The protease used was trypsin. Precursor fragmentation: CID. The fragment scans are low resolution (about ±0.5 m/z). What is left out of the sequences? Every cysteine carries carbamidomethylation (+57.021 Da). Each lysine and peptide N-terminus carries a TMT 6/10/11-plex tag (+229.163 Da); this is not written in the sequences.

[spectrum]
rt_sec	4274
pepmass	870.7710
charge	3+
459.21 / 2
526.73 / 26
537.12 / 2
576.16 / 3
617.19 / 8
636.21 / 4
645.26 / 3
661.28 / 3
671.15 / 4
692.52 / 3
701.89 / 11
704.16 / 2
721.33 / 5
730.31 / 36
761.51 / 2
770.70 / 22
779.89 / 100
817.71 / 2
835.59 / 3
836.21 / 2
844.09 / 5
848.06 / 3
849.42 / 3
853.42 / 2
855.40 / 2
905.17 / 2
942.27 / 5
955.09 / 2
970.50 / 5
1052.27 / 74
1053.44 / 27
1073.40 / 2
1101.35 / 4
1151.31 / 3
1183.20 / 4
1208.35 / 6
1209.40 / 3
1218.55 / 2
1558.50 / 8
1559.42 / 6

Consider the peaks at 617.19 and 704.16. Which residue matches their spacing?
The two peaks differ by 86.97; this matches serine (S), residue mass 87.03.

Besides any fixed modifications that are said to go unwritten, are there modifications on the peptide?
No modifications to list.

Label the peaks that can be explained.
- 671.15: y5+
- 955.09: y8+
- 1052.27: y9+
- 526.73: y9++
- 1151.31: y10+
- 576.16: y10++
- 1208.35: y11+
- 661.28: y12++
- 853.42: y16++
- 459.21: b3+
- 617.19: b5+
- 704.16: b6+
- 905.17: b9+
- 1073.40: b11+
- 645.26: b13++
- 701.89: b14++
- 730.31: b15++
- 1558.50: b16+
- 779.89: b16++
- 970.50: b20++
- 1101.35: b22++
- 1183.20: b23++
- 1218.55: b24++
- 636.21: b13-H2O++
- 721.33: b15-H2O++
- 770.70: b16-H2O++
- 1053.44: y9+ iso1
- 1559.42: b16+ iso1

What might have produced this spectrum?
ASASASGSGPASELGVPGQVDFYAR - high, 99%

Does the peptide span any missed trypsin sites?
It has none.

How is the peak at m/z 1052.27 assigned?
The peak at m/z 1052.27 is y9+: the last 9 residues (PGQVDFYAR), charge 1+.

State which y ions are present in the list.
y5, y8, y9, y10, y11, y12 and y16.